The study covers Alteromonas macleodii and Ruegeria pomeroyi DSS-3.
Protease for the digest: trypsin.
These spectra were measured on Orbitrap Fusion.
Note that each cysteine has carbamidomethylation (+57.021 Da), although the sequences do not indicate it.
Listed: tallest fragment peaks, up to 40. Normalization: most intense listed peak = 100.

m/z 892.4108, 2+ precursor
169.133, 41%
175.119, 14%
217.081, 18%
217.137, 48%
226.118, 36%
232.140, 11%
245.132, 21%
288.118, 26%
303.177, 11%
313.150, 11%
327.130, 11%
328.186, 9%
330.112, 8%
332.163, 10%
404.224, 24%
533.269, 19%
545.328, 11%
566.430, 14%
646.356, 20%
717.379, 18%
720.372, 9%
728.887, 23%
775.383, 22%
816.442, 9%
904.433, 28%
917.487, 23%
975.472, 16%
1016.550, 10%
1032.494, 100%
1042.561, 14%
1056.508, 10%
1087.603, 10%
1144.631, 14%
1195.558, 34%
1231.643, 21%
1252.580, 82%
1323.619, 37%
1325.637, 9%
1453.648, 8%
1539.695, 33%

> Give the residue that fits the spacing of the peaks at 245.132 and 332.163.
Here the gap is 87.031, a match for serine (S) with its residue mass of 87.032.

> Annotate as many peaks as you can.
- y1 +R, 175.119
- y2 +G, 232.140
- y3 +A, 303.177
- y4 +T, 404.224
- y5 +E, 533.269
- y6 +I, 646.356
- y8 +EE, 904.433
- y9 +A, 975.472
- y10 +G, 1032.494
- y11 +Y, 1195.558
- y12 +G, 1252.580
- y13 +A, 1323.619
- y15 +SE, 1539.695
- b2 +LM, 245.132
- b3 +S, 332.163
- a2, 217.137
- int. SE, 217.081
- int. SEA, 288.118

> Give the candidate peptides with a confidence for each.
LMSEAGYGAEEIETAGR 0.99
Likely interfering peptide: LVDPQSGAVTVGDVAVEK, 2+, precursor 892.47. Ions: b3 328.186, y5 545.328, y7 717.379, y8 816.442, y9 917.487, y11 1087.603